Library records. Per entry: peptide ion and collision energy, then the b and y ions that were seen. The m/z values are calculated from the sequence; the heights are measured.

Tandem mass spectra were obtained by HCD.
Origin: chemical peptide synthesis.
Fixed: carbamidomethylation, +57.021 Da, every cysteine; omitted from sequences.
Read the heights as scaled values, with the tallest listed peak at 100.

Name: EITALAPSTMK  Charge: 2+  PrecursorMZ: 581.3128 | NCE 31
147.113 | 18.99 y1+
243.134 | 34.01 b2+
278.153 | 10.00 y2+
282.147 | 4.00 y5++
344.182 | 12.00 b3+
379.201 | 42.99 y3+
415.219 | 18.99 b4+
466.233 | 20.00 y4+
528.303 | 5.00 b5+
563.286 | 87.99 y5+
634.323 | 100.00 y6+
747.407 | 87.99 y7+
818.444 | 32.01 y8+
919.492 | 60.99 y9+
1032.576 | 3.00 y10+

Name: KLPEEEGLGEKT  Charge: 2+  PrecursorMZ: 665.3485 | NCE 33
242.186 | 22.00 b2+
248.160 | 14.00 y2+
434.225 | 10.00 y4+
544.759 | 62.01 y10++
547.309 | 4.00 y5+
601.301 | 4.00 y11++
604.330 | 16.00 y6+
733.373 | 8.00 y7+
862.415 | 16.00 y8+
896.472 | 4.00 b8+
953.494 | 4.00 b9+
991.458 | 12.00 y9+
1082.536 | 10.00 b10+
1088.511 | 100.00 y10+
1201.595 | 8.00 y11+

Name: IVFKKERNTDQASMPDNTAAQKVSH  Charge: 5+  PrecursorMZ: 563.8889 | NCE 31
156.077 | 23.00 y1+
213.160 | 11.00 b2+
243.109 | 14.00 y2+
335.188 | 1.00 y6++
342.177 | 5.00 y3+
360.228 | 1.00 b3+
370.706 | 1.00 y7++
389.863 | 50.00 y11+++
421.230 | 2.00 y8++
433.543 | 2.00 y12+++
453.917 | 4.00 b11+++
470.272 | 7.00 y4+
477.597 | 3.00 b12+++
478.251 | 10.00 y9++
506.607 | 5.00 b13+++
535.765 | 12.00 y10++
584.291 | 100.00 y11++
598.331 | 5.00 y5+
616.343 | 9.00 b10++
649.812 | 7.00 y12++
669.368 | 12.00 y6+
680.373 | 16.00 b11++
693.328 | 2.00 y13++
715.891 | 23.00 b12++
740.405 | 9.00 y7+
759.407 | 39.99 b13++
824.927 | 7.00 b14++
825.420 | 6.00 b22+++
841.453 | 3.00 y8+
955.496 | 3.00 y9+
1070.522 | 3.00 y10+

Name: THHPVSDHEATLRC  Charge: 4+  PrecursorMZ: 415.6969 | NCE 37
179.048 | 18.01 y1+
188.590 | 10.00 b3++
239.114 | 100.00 b2+
286.651 | 4.00 b5++
304.475 | 6.00 b8+++
330.167 | 5.00 b6++
335.150 | 30.00 y2+
347.490 | 3.00 b9+++
375.184 | 1.00 y6++
376.173 | 79.00 b3+
387.680 | 13.00 b7++
443.714 | 25.00 y7++
448.234 | 36.01 y3+
456.210 | 9.00 b8++
473.226 | 2.00 b4+
501.227 | 4.00 y8++
544.743 | 13.00 y9++
549.281 | 68.99 y4+
572.294 | 4.00 b5+
594.277 | 7.00 y10++
620.318 | 91.02 y5+
642.804 | 5.00 y11++
749.361 | 47.00 y6+
774.353 | 10.00 b7+
886.420 | 11.00 y7+
1001.447 | 3.00 y8+
1088.479 | 7.00 y9+

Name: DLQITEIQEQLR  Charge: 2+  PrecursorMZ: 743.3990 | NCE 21
175.119 | 12.00 y1+
229.118 | 12.00 b2+
288.203 | 11.00 y2+
357.177 | 62.99 b3+
416.262 | 10.00 y3+
470.261 | 35.01 b4+
545.304 | 21.00 y4+
571.309 | 18.01 b5+
629.344 | 37.01 y10++
673.363 | 35.01 y5+
700.351 | 14.00 b6+
786.447 | 38.99 y6+
813.435 | 17.00 b7+
915.489 | 46.00 y7+
941.494 | 4.00 b8+
1016.537 | 100.00 y8+
1070.536 | 3.00 b9+
1129.621 | 52.00 y9+
1198.595 | 4.00 b10+
1257.680 | 4.00 y10+
1311.679 | 7.00 b11+

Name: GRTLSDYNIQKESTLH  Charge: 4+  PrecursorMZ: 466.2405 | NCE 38
156.077 | 100.00 y1+
214.130 | 16.00 b2+
258.150 | 4.00 b5++
269.161 | 8.00 y2+
315.178 | 25.00 b3+
357.193 | 2.00 y9+++
357.693 | 2.00 y6++
370.208 | 4.00 y3+
428.262 | 14.00 b4+
457.241 | 9.00 y4+
478.264 | 1.00 y8++
515.294 | 7.00 b5+
535.285 | 3.00 y9++
586.283 | 9.00 y5+
630.321 | 40.99 b6+
674.331 | 1.00 y11++
714.378 | 9.00 y6+
793.384 | 3.00 b7+
842.437 | 4.00 y7+
907.427 | 2.00 b8+
955.521 | 2.00 y8+

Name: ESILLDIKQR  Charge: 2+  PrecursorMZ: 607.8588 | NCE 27
175.119 | 9.00 y1+
217.082 | 18.99 b2+
303.178 | 13.00 y2+
330.166 | 43.99 b3+
386.737 | 13.00 y6++
431.272 | 21.00 y3+
443.279 | 38.99 y7++
499.821 | 37.01 y8++
543.338 | 27.00 y9++
544.357 | 38.99 y4+
556.334 | 4.00 b5+
659.383 | 96.00 y5+
671.361 | 8.00 b6+
772.468 | 100.00 y6+
784.445 | 2.00 b7+
885.552 | 62.99 y7+
998.636 | 9.00 y8+
1040.599 | 2.00 b9+
1085.668 | 1.00 y9+

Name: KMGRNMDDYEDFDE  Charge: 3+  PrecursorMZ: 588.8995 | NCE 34
148.060 | 100.00 y1+
260.143 | 2.00 b2+
263.087 | 38.99 y2+
417.191 | 6.00 b7++
473.265 | 1.00 b4+
474.705 | 27.00 b8++
556.237 | 18.99 b9++
587.308 | 1.00 b5+
620.758 | 16.00 b10++
678.271 | 54.00 b11++
718.349 | 2.00 b6+
751.806 | 3.00 b12++
809.319 | 4.00 b13++
833.376 | 6.00 b7+
948.403 | 11.00 b8+
1111.466 | 2.00 b9+
1240.509 | 1.00 b10+
1355.536 | 3.00 b11+

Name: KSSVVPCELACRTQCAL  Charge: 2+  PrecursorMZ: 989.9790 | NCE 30
216.134 | 7.89 b2+
303.166 | 5.26 b3+
402.235 | 28.96 b4+
501.303 | 92.09 b5+
598.356 | 2.63 b6+
739.831 | 18.42 y12++
748.377 | 5.26 y6+
789.365 | 5.26 y13++
808.898 | 7.89 b14++
887.429 | 5.26 b8+
888.913 | 5.26 b15++
908.408 | 10.53 y7+
924.432 | 13.16 b16++
979.445 | 13.16 y8+
1000.513 | 5.26 b9+
1092.529 | 13.16 y9+
1221.571 | 5.26 y10+
1381.602 | 5.26 y11+
1478.655 | 100.00 y12+
1577.723 | 5.26 y13+

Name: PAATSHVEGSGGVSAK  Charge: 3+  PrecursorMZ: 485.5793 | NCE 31
147.113 | 47.00 y1+
169.097 | 43.99 b2+
218.150 | 15.00 y2+
240.134 | 23.00 b3+
283.140 | 93.02 b6++
305.182 | 41.99 y3+
332.674 | 18.99 b7++
397.196 | 20.00 b8++
428.214 | 8.00 b5+
514.262 | 34.01 y11++
518.293 | 14.00 y6+
526.244 | 14.00 b12++
557.778 | 26.00 y12++
565.273 | 41.99 b6+
605.325 | 8.00 y7+
608.302 | 16.00 y13++
619.294 | 7.00 b14++
643.820 | 75.98 y14++
662.347 | 66.99 y8+
664.341 | 6.00 b7+
679.339 | 100.00 y15++
791.389 | 93.99 y9+
890.458 | 43.99 y10+
1051.480 | 12.00 b12+

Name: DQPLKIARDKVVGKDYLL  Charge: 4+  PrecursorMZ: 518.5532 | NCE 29
132.102 | 30.52 y1+
244.093 | 35.79 b2+
245.186 | 4.21 y2+
341.146 | 1.05 b3+
474.281 | 3.16 b13+++
539.994 | 1.05 y14+++
555.321 | 2.11 b15+++
577.689 | 2.11 y15+++
583.338 | 4.21 b10++
609.676 | 11.58 b16+++
610.040 | 100.00 y16+++
632.872 | 2.11 b11++
647.370 | 16.85 b17+++
651.371 | 1.05 y5+
682.406 | 1.05 b12++
688.898 | 2.11 y12++
708.393 | 9.47 y6+
745.440 | 4.21 y13++
774.965 | 1.05 b14++
807.461 | 5.26 y7+
809.488 | 10.53 y14++
832.478 | 2.11 b15++
866.030 | 4.21 y15++

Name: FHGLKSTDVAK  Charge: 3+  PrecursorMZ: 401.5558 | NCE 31
147.113 | 97.02 y1+
159.113 | 3.00 y3++
218.150 | 43.99 y2+
285.135 | 100.00 b2+
317.218 | 35.01 y3+
342.156 | 47.00 b3+
374.714 | 21.00 y7++
432.245 | 30.00 y4+
443.725 | 14.00 b8++
455.240 | 18.99 b4+
459.766 | 34.01 y9++
493.259 | 5.00 b9++
528.296 | 38.99 y10++
533.293 | 26.00 y5+
583.335 | 5.00 b5+
620.325 | 52.00 y6+
748.420 | 18.99 y7+

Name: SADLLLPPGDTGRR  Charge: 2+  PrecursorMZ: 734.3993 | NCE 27
175.119 | 9.00 y1+
274.103 | 18.01 b3+
387.187 | 27.00 b4+
428.225 | 71.00 y8++
484.767 | 13.00 y9++
489.289 | 64.99 y4+
500.271 | 50.00 b5+
597.851 | 89.01 y11++
613.356 | 27.00 b6+
655.365 | 9.00 y12++
710.408 | 2.00 b7+
758.390 | 9.00 y7+
855.443 | 100.00 y8+
968.527 | 13.00 y9+
979.509 | 7.00 b10+
1081.611 | 6.00 y10+
1293.680 | 3.00 b13+